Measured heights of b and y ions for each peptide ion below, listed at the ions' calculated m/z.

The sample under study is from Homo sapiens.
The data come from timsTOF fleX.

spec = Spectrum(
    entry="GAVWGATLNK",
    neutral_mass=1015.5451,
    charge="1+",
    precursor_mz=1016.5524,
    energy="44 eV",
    mz=np.array([475.29,542.27,546.32,603.35,643.32,756.40,888.49]),
    i=np.array([983,644,644,712,898,1000,627]),
    annotation=["y4","b6","y5","y6","b7","b8","y8"]
)

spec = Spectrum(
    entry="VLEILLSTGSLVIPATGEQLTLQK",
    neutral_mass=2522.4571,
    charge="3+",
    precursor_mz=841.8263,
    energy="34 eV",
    mz=np.array([275.17,342.20,455.29,489.30,568.37,593.33,602.39,649.87,681.45,827.97,859.49,869.53,878.50,916.51,922.01,1013.59,1017.56,1035.10,1091.64,1126.67,1156.16,1185.65,1225.74,1298.73,1397.80]),
    i=np.array([932,585,475,407,737,1000,297,848,458,93,220,619,720,551,585,322,203,559,212,271,602,491,432,627,203]),
    annotation=["y2","b3","b4","y4","b5","y11²⁺","y5","y12²⁺","b6","y16²⁺","y7","b8","y17²⁺","y8","y18²⁺","b10","y9","y20²⁺","y21²⁺","b11","y22²⁺","y11","b12","y12","y13"]
)

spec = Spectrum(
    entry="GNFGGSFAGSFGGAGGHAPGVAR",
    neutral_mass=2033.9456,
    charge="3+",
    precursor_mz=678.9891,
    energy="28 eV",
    mz=np.array([319.14,499.30,570.34,649.32,667.28,684.84,758.38,801.89,821.44,830.40,858.91,892.47,932.45,949.50,1153.59]),
    i=np.array([571,469,725,714,571,725,663,990,521,725,1000,531,643,388,449]),
    annotation=["b3","y5","y6","y15²⁺","b7","y16²⁺","y17²⁺","y18²⁺","y9","y19²⁺","y20²⁺","y10","y21²⁺","y11","y13"]
)

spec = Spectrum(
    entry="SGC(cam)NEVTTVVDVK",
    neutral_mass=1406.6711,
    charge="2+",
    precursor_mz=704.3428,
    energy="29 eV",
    mz=np.array([246.18,305.09,361.21,460.28,548.18,559.34,647.25,660.39,748.29,761.44,849.34,860.51,948.41,989.55,1103.59,1162.50,1261.57]),
    i=np.array([613,597,831,1000,444,492,395,548,605,726,387,919,339,508,427,73,637]),
    annotation=["y2","b3","y3","y4","b5","y5","b6","y6","b7","y7","b8","y8","b9","y9","y10","b11","b12"]
)

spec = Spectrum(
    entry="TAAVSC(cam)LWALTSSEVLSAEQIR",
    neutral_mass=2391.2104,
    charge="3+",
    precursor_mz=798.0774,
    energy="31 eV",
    mz=np.array([416.26,545.30,590.26,616.34,703.34,703.37,816.46,889.42,901.99,915.53,960.46,1073.54,1131.60,1174.59,1319.68]),
    i=np.array([784,539,735,588,706,598,1000,706,784,265,284,422,451,951,265]),
    annotation=["y3","y4","b6","y5","b7","y6","y7","b8","y16²⁺","y8","b9","b10","y10","b11","y12"]
)

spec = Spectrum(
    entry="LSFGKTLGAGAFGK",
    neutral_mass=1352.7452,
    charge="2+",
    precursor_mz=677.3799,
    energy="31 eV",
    mz=np.array([348.19,405.21,949.55,1006.57,1153.64,1207.65]),
    i=np.array([688,1000,578,349,404,542]),
    annotation=["b3","b4","y10","y11","y12","b13"]
)

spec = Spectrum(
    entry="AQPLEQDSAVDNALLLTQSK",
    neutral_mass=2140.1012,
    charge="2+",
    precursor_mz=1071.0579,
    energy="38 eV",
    mz=np.array([234.14,410.24,463.25,576.34,667.34,869.40,1154.53,1201.68,1339.61]),
    i=np.array([819,1000,766,638,596,255,553,617,575]),
    annotation=["y2","b4","y4","y5","b6","b8","b11","y11","b13"]
)

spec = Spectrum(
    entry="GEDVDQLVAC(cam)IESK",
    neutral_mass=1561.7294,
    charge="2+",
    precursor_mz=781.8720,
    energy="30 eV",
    mz=np.array([234.14,302.10,363.19,401.17,476.27,516.19,636.30,644.25,707.34,757.34,806.41,856.40,919.49,1162.58,1200.56,1329.60]),
    i=np.array([525,881,564,515,346,762,1000,139,446,446,664,782,743,604,436,307]),
    annotation=["y2","b3","y3","b4","y4","b5","y5","b6","y6","b7","y7","b8","y8","y10","b11","b12"]
)

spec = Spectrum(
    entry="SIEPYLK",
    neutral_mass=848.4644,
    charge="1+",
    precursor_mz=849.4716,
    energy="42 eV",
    mz=np.array([423.26,427.22,520.31,590.28,649.36,703.37]),
    i=np.array([443,938,1000,742,825,546]),
    annotation=["y3","b4","y4","b5","y5","b6"]
)